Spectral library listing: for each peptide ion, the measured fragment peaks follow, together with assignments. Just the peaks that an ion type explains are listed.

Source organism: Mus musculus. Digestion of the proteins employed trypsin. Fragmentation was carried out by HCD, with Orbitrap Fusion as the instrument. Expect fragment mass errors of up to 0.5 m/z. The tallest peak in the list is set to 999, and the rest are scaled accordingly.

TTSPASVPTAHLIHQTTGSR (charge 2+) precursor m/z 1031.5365
175.06 113 y1 or a2
272.13 116 b3-H2O
440.25 141 b5-H2O
458.25 105 b5
521.24 109 y5
527.31 114 b6-H2O
545.30 75 b6
626.37 234 b7-H2O
627.22 81 b7-H2O iso1
644.36 153 b7
649.34 195 y6
710.11 999 y13++
786.43 366 y7
787.40 184 y7 iso1
803.20 192 y15++
887.26 983 y17++
899.59 298 y8
930.50 163 y18++
1022.85 658 prec-H2O++
1149.69 247 y10
1150.68 181 y10 iso1
1163.70 103 b12
1164.63 82 b12 iso1
1220.67 87 y11
1276.72 151 b13
1277.78 107 b13 iso1
1418.76 958 y13
1419.78 908 y13 iso1
Certainty: 0.99